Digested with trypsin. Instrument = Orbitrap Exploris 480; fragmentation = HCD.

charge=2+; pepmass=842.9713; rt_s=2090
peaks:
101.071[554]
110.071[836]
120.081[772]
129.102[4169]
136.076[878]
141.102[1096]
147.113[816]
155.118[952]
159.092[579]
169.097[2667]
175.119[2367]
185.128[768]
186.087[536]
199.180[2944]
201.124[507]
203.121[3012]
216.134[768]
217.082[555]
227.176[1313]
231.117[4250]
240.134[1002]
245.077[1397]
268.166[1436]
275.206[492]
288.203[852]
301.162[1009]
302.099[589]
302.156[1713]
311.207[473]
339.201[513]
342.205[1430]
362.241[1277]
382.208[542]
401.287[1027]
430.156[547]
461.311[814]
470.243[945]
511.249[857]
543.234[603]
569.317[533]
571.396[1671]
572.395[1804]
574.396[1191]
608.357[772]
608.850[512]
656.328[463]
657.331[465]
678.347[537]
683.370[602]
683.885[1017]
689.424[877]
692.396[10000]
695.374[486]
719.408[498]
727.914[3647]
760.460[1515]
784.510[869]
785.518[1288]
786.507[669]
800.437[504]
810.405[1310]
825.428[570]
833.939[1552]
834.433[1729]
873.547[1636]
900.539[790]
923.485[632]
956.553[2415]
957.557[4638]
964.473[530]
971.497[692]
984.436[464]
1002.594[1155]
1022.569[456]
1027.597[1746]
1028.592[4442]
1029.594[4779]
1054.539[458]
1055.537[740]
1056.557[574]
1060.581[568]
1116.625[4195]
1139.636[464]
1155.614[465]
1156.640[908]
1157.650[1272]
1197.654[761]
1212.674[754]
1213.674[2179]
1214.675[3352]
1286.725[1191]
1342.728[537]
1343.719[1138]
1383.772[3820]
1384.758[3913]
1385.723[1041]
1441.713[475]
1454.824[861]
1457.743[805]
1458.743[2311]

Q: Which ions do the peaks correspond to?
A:
- 147.113: y1+
- 275.206: y2+
- 362.241: y3+
- 461.311: y4+
- 574.396: y5+
- 689.424: y6+
- 760.460: y7+
- 873.547: y8+
- 1002.594: y9+
- 1116.625: y10+
- 608.357: y11++
- 1286.725: y12+
- 1383.772: y13+
- 692.396: y13++
- 1454.824: y14+
- 727.914: y14++
- 231.117: b2+
- 302.156: b3+
- 470.243: b5+
- 569.317: b6+
- 129.102: y1-H2O+
- 683.885: y13-NH3++
- 719.408: y14-NH3++
- 203.121: a2+
- 240.134: APA internal
- 268.166: PAV internal
- 339.201: APAV internal
- 382.208: PAVN internal
- 511.249: PAVNE internal

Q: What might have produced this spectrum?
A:
* VMAPAVNELADIVSKK - 99%
Probable co-eluting peptide: LLDEGQAGDNVGLLLR (2+, m/z 841.96): y1+ 175.119, b2+ 227.176, y2+ 288.203, b3+ 342.205, y3+ 401.287, y5+ 571.396, b6+ 656.328, y7+ 784.510, y9+ 956.553, y10+ 1027.597, y12+ 1212.674